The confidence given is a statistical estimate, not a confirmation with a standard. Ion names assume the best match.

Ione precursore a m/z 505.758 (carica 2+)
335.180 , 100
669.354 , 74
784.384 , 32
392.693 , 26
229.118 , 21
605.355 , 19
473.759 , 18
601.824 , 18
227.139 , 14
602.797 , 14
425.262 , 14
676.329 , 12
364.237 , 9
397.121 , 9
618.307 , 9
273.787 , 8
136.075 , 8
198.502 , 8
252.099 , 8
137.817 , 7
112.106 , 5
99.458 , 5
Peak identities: y3 +HIR at 425.262, y5 +PM[Oxidation] at 669.354, y5++ at 335.180, y6 +D at 784.384, y6++ at 392.693, b2 +[Acetyl]-AI at 227.139, y5-CH4SO at 605.355, p-CH4SO++ at 473.759, internal ID at 229.118
Candidate: [Acetyl]-AIDPM[Oxidation]HIR, probability 0.90
Mods: acetylation on the N-terminus and oxidation on M5
Elemental formula: C43H71N13O13S
Calculated mass: 1009.5015 Da
Cleavages seen: 3 of 7
Protein match: DUF1707 domain-containing protein (FEAC_24520, A0A0D8FRS4)
Taxon: Ferrimicrobium acidiphilum
Stretches of unproven order: A1-I2, P4-M5, H6-R8

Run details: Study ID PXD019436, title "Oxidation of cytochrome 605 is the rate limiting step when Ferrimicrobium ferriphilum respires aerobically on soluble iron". The sample originates from Ferrimicrobium acidiphilum DSM 19497. Conditions of this sample: strain: DSM 19497; material: cells. Protein cleavage by trypsin. The measurements used Orbitrap Fusion as the mass spectrometer and HCD for fragmentation.